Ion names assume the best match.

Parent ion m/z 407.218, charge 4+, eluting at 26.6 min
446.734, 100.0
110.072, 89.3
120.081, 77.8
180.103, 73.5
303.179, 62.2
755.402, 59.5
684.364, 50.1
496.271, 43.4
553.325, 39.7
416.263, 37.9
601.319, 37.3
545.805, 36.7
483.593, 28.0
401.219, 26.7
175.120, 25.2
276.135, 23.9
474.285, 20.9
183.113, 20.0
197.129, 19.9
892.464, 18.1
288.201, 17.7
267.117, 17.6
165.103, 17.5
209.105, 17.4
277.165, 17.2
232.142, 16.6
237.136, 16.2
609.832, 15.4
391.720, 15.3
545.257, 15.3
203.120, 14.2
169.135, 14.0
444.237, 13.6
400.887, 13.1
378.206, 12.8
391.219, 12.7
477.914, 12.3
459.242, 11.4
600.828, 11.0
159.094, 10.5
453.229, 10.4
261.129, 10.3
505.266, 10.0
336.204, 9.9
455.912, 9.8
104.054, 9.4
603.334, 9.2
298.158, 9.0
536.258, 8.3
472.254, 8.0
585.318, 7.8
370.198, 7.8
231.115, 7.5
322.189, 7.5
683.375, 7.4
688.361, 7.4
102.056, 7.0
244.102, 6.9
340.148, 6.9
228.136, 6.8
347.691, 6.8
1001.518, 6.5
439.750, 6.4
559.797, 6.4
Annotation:
* 175.12 = y(1)
* 232.14 = y(2)
* 303.18 = y(3)
* 416.26 = y(4)
* 553.33 = y(5)
* 277.17 = y(5)^2
* 684.36 = y(6)
* 755.40 = y(7)
* 378.21 = y(7)^2
* 892.46 = y(8)
* 446.73 = y(8)^2
* 298.16 = y(8)^3
* 496.27 = y(9)^2
* 545.81 = y(10)^2
* 609.83 = y(11)^2
* 683.38 = y(12)^2
* 455.91 = y(12)^3
* 261.13 = b(2)
* 536.26 = b(4)
* 601.32 = y(11)-NH3^2
* 197.13 = b(2)-CH4SO
* 391.22 = parent-CH4SO^4
* 209.11 = int. HA
* 228.14 = int. QV
* 237.14 = int. VH
* 276.14 = int. FQ
* 322.19 = int. HLA
* 336.20 = int. VVH
* 340.15 = int. HAM
* 453.23 = int. AMHL
* 104.05 = immonium M
* 110.07 = immonium H
* 120.08 = immonium F
Best candidate: LM[Oxidation]FQVVHAMHLAGR
Confidence in the match: confident, 99%
Not ruled out: -
Modified residues: oxidation on M2
Molecular formula: C72H116N22O17S2
Calculated mass: 1624.8330 Da
Explained intensity: 67%
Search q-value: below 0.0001
Order not shown by the fragments: L1-M2

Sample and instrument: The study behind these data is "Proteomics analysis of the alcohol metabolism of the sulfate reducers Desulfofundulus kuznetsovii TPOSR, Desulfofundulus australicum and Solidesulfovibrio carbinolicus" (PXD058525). Conditions of this sample: material: cells; genotype: wild type; treatment: electron donor: methanol; dose: 20 mM; medium: sulfate basal medium with cobalt and vitamin B12; time: mid-exponential phase. Proteolysis was carried out with trypsin. Spectra were recorded on Orbitrap Exploris 480 using HCD fragmentation.